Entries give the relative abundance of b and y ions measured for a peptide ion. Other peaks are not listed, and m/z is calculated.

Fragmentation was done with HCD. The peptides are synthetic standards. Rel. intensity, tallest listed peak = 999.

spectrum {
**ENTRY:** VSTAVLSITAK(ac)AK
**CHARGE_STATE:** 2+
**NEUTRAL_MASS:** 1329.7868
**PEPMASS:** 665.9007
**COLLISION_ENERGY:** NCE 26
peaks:
(147.113,30) [y1];
(187.108,60) [b2];
(218.150,50) [y2];
(288.155,40) [b3];
(359.193,340) [b4];
(388.255,80) [y3];
(458.261,190) [b5];
(459.293,130) [y4];
(486.808,10) [y9^2];
(560.340,300) [y5];
(571.345,80) [b6];
(572.850,20) [y11^2];
(658.377,10) [b7];
(673.424,250) [y6];
(760.456,829) [y7];
(873.540,999) [y8];
(972.609,350) [y9];
(1043.646,150) [y10];
(1144.694,80) [y11];
(1231.726,40) [y12]
}

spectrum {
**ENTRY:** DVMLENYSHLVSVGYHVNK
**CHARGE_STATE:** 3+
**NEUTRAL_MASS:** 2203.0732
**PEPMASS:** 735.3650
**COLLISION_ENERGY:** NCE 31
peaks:
(147.113,40) [y1];
(215.103,999) [b2];
(261.156,290) [y2];
(346.143,410) [b3];
(360.224,140) [y3];
(408.722,20) [y7^2];
(452.238,10) [y8^2];
(459.227,70) [b4];
(497.283,170) [y4];
(588.270,30) [b5];
(626.844,100) [y11^2];
(660.346,70) [y5];
(670.359,90) [y12^2];
(717.368,330) [y6];
(751.891,100) [y13^2];
(808.913,250) [y14^2];
(816.436,150) [y7];
(873.434,480) [y15^2];
(903.468,559) [y8];
(922.935,60) [b16^2];
(929.976,539) [y16^2];
(995.496,460) [y17^2];
(1002.537,300) [y9];
(1089.467,20) [b9];
(1115.621,150) [y10];
(1202.551,20) [b10];
(1252.680,80) [y11];
(1339.712,60) [y12]
}

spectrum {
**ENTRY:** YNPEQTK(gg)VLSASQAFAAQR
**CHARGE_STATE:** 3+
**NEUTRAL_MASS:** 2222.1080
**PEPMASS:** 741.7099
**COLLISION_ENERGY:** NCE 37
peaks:
(175.119,440) [y1];
(278.114,420) [b2];
(303.178,130) [y2];
(374.215,250) [y3];
(445.252,490) [y4];
(575.304,80) [y11^2];
(592.320,799) [y5];
(663.357,999) [y6];
(791.416,380) [y7];
(860.460,70) [y15^2];
(878.448,719) [y8];
(949.485,420) [y9];
(1036.517,859) [y10];
(1149.601,579) [y11];
(1248.670,310) [y12];
(1490.807,80) [y13];
(1591.855,50) [y14]
}

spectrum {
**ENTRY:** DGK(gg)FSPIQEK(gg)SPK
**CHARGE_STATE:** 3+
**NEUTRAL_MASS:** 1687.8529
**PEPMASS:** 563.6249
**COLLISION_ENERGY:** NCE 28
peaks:
(147.113,50) [y1];
(244.166,110) [y2];
(331.198,200) [y3];
(373.677,280) [b6^2];
(415.194,250) [b3];
(415.722,150) [y6^2];
(520.790,390) [y8^2];
(562.262,120) [b4];
(564.306,360) [y9^2];
(573.336,270) [y4];
(637.841,170) [y10^2];
(649.294,430) [b5];
(702.378,579) [y5];
(746.347,270) [b6];
(758.910,100) [y11^2];
(787.420,250) [y12^2];
(830.437,999) [y6];
(859.431,250) [b7];
(943.521,110) [y7];
(1040.573,70) [y8]
}

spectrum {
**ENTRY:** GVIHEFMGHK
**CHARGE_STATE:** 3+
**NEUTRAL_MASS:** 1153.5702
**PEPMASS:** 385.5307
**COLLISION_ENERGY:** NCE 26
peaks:
(147.113,90) [y1];
(157.097,170) [b2];
(284.172,30) [y2];
(341.193,160) [y3];
(407.240,10) [b4];
(443.205,849) [y7^2];
(472.234,110) [y4];
(499.747,999) [y8^2];
(536.283,30) [b5];
(549.282,10) [y9^2];
(619.302,120) [y5];
(683.351,50) [b6];
(748.345,430) [y6];
(885.404,30) [y7]
}

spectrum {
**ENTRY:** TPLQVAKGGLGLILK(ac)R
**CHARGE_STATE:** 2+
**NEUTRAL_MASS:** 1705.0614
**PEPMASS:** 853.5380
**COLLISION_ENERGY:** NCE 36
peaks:
(175.119,230) [y1];
(199.108,200) [b2];
(312.192,180) [b3];
(440.250,390) [b4];
(458.309,50) [y3];
(539.319,80) [b5];
(741.498,220) [y6];
(803.014,70) [y15^2];
(911.604,180) [y8];
(968.625,999) [y9];
(1096.720,410) [y10];
(1167.757,599) [y11];
(1266.826,360) [y12];
(1394.884,190) [y13];
(1507.968,60) [y14]
}

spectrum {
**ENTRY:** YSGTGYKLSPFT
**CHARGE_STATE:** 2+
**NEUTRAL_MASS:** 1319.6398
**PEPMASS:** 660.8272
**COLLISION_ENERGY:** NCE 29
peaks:
(120.066,521) [y1];
(251.103,999) [b2];
(267.134,232) [y2];
(308.124,87) [b3];
(364.187,811) [y3];
(409.172,130) [b4];
(451.219,174) [y4];
(466.193,101) [b5];
(479.237,29) [b9^2];
(507.269,43) [y9^2];
(527.764,232) [b10^2];
(564.303,14) [y5];
(579.295,14) [y11^2];
(629.257,58) [b6];
(692.398,145) [y6];
(757.352,43) [b7];
(855.461,101) [y7];
(870.436,101) [b8];
(912.483,290) [y8];
(957.468,434) [b9];
(1013.530,87) [y9];
(1070.552,420) [y10];
(1157.584,261) [y11];
(1201.589,101) [b11]
}

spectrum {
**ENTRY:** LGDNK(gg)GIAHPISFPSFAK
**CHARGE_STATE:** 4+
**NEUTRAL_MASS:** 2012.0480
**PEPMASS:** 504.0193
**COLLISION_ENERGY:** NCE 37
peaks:
(147.113,370) [y1];
(171.113,180) [b2];
(183.113,110) [y3^2];
(218.150,470) [y2];
(275.155,340) [y5^2];
(286.140,170) [b3];
(365.218,360) [y3];
(400.183,70) [b4];
(452.250,470) [y4];
(497.274,130) [y9^2];
(510.765,140) [b9^2];
(549.303,999) [y5];
(559.291,50) [b10^2];
(565.803,80) [y10^2];
(642.321,110) [b5];
(659.349,70) [b12^2];
(686.375,200) [y13^2];
(696.372,130) [y6];
(699.342,50) [b6];
(783.404,480) [y7];
(807.444,60) [y14^2];
(883.463,80) [b8];
(896.488,130) [y8];
(993.540,659) [y9];
(1020.522,120) [b9]
}